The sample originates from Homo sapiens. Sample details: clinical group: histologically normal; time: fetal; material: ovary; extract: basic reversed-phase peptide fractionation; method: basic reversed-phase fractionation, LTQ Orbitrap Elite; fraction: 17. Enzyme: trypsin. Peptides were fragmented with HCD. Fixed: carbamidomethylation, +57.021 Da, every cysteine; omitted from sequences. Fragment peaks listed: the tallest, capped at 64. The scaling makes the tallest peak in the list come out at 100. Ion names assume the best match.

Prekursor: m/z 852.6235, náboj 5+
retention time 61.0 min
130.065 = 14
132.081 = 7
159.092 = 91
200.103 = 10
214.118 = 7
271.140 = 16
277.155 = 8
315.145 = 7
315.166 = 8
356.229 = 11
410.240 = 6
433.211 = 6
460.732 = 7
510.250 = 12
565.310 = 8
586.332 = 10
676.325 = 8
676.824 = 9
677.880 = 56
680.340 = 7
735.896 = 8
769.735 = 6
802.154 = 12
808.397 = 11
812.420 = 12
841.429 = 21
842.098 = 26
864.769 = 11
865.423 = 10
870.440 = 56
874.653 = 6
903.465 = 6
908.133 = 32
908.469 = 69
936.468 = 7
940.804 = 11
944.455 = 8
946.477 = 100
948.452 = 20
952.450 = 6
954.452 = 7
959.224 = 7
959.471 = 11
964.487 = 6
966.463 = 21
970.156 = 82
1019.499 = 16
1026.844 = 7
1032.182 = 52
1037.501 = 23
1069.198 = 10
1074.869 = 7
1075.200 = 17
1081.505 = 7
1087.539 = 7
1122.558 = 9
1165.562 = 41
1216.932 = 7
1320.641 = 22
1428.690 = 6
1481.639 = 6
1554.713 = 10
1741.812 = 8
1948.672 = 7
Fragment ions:
159.092 → immonium W
200.103 → internal AQ
214.118 → b2
277.155 → internal YL
315.145 → internal QW
315.166 → b3
410.240 → b4-18
433.211 → b8^2
510.250 → b10-18^2
565.310 → b5
586.332 → y5
676.325 → b12^2
676.824 → b12^2+i
677.880 → y12^2
680.340 → b6
769.735 → y19^3
808.397 → b7
812.420 → y20^3
841.429 → y21^3
865.423 → b8
870.440 → y22^3
908.133 → y23^3
908.469 → y23^3+i
946.477 → y24^3
948.452 → b9-18
966.463 → b9
970.156 → y25^3
1019.499 → b10-18
1032.182 → y26^3
1037.501 → b10
1074.869 → y27^3
1075.200 → y27^3+i
1165.562 → b11
Candidates, best first:
#1 (+43.01)-AVTLHDQGTAQWADLSSQFYLREEDIGKNRAEVSQPR [0.99]
Modifications: carbamylation on the N-terminus
Molecular formula: C183H284N56O62
Calculated monoisotopic mass: 4258.0792 Da
Matched intensity: 74%
Bond coverage: 18 of 36
Taxon: Homo sapiens